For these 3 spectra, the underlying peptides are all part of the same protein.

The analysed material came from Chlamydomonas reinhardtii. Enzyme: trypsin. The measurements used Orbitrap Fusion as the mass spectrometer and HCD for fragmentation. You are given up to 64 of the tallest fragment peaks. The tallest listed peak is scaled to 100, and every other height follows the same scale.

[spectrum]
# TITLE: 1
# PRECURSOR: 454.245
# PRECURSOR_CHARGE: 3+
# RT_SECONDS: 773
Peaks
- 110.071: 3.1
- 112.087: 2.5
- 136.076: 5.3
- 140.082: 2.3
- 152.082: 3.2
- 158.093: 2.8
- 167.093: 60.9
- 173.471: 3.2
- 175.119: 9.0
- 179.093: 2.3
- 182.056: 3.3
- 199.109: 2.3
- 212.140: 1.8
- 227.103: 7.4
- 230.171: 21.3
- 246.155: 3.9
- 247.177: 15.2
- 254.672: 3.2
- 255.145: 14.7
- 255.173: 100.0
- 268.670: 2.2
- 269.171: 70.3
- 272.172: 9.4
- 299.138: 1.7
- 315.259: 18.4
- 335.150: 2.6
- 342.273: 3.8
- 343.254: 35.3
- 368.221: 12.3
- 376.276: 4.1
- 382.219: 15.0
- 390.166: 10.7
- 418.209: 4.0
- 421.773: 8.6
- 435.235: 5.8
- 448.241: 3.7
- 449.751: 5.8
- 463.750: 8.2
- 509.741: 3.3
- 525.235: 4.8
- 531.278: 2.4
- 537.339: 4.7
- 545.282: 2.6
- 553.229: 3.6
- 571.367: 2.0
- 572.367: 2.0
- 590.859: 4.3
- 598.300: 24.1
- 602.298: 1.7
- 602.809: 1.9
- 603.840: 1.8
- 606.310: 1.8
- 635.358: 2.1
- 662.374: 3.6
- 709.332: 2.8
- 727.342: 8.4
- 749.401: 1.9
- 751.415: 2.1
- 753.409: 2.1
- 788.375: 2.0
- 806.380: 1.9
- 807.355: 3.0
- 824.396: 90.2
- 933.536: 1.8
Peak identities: 175.12 y1 | 272.17 y2 | 435.24 y3 | 598.30 y4 | 727.34 y5 | 824.40 y6 | 509.74 y7++ | 343.25 b1 | 537.34 b2 | 269.17 b2++ | 382.22 b4++ | 463.75 b5++ | 545.28 b6++ | 158.09 y1-NH3 | 255.15 y2-NH3 | 418.21 y3-NH3 | 709.33 y5-H2O | 806.38 y6-H2O | 315.26 a1 | 448.24 p-H2O+++ | 199.11 int PE-CO | 227.10 int PE | 390.17 int PEY | 553.23 int PEYY | 110.07 H immonium | 112.09 R-NH3 immonium | 136.08 Y immonium | 230.17 cleaved tag
Proposed peptides:
1. (tmt)-IH(cam)PEYYPR, probability 90%

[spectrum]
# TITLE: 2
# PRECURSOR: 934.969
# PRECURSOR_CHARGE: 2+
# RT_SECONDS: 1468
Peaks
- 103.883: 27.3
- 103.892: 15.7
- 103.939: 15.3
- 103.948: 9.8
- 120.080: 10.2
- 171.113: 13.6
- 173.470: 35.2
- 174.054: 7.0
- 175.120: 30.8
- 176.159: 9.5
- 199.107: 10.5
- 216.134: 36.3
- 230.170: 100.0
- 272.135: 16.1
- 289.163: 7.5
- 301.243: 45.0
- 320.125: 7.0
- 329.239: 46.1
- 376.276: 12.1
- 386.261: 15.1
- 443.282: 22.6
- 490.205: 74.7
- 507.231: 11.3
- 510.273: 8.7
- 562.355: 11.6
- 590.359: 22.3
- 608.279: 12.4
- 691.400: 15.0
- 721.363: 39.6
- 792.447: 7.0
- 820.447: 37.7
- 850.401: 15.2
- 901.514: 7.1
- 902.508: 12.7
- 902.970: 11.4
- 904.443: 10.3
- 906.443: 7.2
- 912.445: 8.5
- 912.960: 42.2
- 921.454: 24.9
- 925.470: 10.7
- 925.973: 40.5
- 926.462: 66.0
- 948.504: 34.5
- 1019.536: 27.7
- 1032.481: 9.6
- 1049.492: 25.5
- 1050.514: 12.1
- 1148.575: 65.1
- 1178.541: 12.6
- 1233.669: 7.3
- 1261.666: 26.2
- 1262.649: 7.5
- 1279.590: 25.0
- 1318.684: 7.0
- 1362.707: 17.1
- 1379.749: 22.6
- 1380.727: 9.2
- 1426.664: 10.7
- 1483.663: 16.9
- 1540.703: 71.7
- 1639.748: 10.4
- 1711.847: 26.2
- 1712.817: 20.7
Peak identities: 175.12 y1 | 289.16 y2 | 507.23 y3 | 608.28 y4 | 721.36 y5 | 850.40 y6 | 921.45 y7 | 1049.49 y8 | 1178.54 y9 | 1279.59 y10 | 1426.66 y11 | 1483.66 y12 | 1540.70 y13 | 329.24 b1 | 386.26 b2 | 443.28 b3 | 590.36 b4 | 691.40 b5 | 820.45 b6 | 948.50 b7 | 1019.54 b8 | 1148.58 b9 | 1261.67 b10 | 1362.71 b11 | 272.14 y2-NH3 | 490.21 y3-NH3 | 1032.48 y8-NH3 | 301.24 a1 | 562.36 a4 | 792.45 a6 | 1233.67 a10 | 925.97 p-H2O++ | 926.46 p-NH3++ | 320.13 int TW(diox) | 120.08 F immonium | 230.17 cleaved tag
Proposed peptides:
1. (tmt)-VGGFTEQAELTW(diox)NR, probability 90%

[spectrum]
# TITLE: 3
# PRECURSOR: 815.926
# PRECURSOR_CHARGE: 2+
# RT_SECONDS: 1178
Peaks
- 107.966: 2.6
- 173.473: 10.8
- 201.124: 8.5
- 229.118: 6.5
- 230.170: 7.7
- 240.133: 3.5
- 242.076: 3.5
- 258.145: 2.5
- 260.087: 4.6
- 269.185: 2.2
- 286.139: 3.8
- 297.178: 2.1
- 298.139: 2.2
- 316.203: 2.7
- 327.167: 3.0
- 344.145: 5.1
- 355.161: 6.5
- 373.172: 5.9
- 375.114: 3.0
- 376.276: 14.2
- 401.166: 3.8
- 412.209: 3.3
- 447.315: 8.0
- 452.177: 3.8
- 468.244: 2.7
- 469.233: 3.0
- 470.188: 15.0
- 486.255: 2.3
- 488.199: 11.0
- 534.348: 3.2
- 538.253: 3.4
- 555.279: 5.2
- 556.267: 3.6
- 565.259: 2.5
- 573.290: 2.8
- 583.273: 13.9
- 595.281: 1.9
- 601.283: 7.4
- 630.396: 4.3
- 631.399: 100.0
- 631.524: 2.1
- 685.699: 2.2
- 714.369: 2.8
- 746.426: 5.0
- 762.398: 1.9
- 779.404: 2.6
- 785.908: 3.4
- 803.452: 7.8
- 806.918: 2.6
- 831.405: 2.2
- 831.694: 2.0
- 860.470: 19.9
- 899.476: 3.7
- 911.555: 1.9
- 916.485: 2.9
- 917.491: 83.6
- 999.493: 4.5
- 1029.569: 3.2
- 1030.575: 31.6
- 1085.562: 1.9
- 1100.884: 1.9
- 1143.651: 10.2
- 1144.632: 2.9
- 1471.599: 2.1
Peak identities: 376.28 y1 | 447.32 y2 | 534.35 y3 | 631.40 y4 | 746.43 y5 | 803.45 y6 | 860.47 y7 | 917.49 y8 | 1030.58 y9 | 1143.65 y10 | 229.12 b2 | 344.15 b3 | 401.17 b4 | 488.20 b5 | 601.28 b6 | 714.37 b7 | 899.48 y8-H2O | 470.19 b5-H2O | 583.27 b6-H2O | 201.12 a2 | 373.17 a4 | 573.29 a6 | 806.92 p-H2O++ | 240.13 int GSL-H2O | 242.08 int DGS-H2O | 258.15 int GSL | 260.09 int DGS | 286.14 int LDG | 230.17 cleaved tag
Proposed peptides:
1. DLDGSLIGGGDPSAK(tmt), probability 99%

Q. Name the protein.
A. Fibrocystin-L (CHLRE_07g340450v5, A0A2K3DKH4).